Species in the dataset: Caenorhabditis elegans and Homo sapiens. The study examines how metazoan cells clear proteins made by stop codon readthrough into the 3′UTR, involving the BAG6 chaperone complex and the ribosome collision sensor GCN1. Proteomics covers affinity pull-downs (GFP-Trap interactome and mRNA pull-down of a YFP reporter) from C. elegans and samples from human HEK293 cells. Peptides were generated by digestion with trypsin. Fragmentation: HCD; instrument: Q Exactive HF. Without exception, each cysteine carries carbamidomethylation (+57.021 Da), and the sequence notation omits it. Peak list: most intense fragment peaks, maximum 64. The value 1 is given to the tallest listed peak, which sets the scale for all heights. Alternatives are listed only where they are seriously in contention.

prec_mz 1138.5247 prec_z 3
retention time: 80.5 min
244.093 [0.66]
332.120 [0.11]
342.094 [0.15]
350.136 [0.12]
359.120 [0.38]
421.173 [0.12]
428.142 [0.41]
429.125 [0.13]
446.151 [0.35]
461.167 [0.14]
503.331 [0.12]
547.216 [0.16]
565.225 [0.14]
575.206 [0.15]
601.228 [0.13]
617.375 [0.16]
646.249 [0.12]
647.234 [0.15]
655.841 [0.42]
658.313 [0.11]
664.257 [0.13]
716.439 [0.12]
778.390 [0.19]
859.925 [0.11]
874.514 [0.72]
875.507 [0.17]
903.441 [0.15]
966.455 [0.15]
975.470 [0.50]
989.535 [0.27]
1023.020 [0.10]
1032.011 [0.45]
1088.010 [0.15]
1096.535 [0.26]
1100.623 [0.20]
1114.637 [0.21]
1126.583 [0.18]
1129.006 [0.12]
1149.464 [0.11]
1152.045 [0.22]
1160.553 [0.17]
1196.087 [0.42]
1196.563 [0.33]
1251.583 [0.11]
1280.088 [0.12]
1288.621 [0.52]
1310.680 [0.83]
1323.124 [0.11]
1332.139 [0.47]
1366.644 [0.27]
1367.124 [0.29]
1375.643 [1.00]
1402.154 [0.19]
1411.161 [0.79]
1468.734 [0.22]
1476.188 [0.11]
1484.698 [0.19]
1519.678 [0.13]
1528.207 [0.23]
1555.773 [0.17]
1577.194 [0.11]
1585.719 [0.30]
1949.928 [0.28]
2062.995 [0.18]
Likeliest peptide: NEDSFASSGQAQELGSSYSGTPSHDGTVNSLRK
Reliability: near certain
Also possible: none found
PTMs: none
Molecular formula: C140H217N43O57
Calculated monoisotopic mass: 3412.5403 Da
Mass error: +3.5 ppm
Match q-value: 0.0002
Protein: Major sperm protein (vpr-1, O44782)
Location: 143-175
Precursor neutral mass: 3412.552 Da
Order not shown by the fragments: N1-E2, G9-Q10, G15-S16, G20-T21, P22-S23, G26-T27, S30-K33
Annotated peaks: 244.09 [b2] | 342.09 [b3-NH3] | 350.14 [internal DSF] | 359.12 [b3] | 421.17 [internal DSFA] | 428.14 [b4-H2O] | 429.13 [b4-NH3] | 446.15 [b4] | 503.33 [y4] | 575.21 [b5-H2O] | 617.38 [y5] | 646.25 [b6-H2O] | 647.23 [b6-NH3] | 655.84 [y12^2] | 664.26 [b6] | 716.44 [y6] | 778.39 [y15^2] | 859.93 [y16^2] | 874.51 [y8] | 903.44 [y17^2] | 966.46 [y19-H2O^2] | 975.47 [y19^2] | 989.54 [y9] | 1023.02 [y20-H2O^2] | 1032.01 [y20^2] | 1088.01 [y21-NH3^2] | 1096.54 [y21^2] | 1126.58 [y10] | 1152.05 [y22-NH3^2] | 1160.55 [y22^2] | 1196.09 [y23^2] | 1251.58 [y24-NH3^2] | 1280.09 [y25-NH3^2] | 1288.62 [y25^2] | 1310.68 [y12] | 1323.12 [y26-H2O^2] | 1332.14 [y26^2] | 1366.64 [y27-H2O^2] | 1367.12 [y27-NH3^2] | 1375.64 [y27^2] | 1402.15 [y28-H2O^2] | 1411.16 [y28^2] | 1468.73 [y14] | 1476.19 [y29-NH3^2] | 1484.70 [y29^2] | 1519.68 [y30-NH3^2] | 1528.21 [y30^2] | 1555.77 [y15] | 1577.19 [y31-NH3^2] | 1585.72 [y31^2] | 1949.93 [y19] | 2063.00 [y20]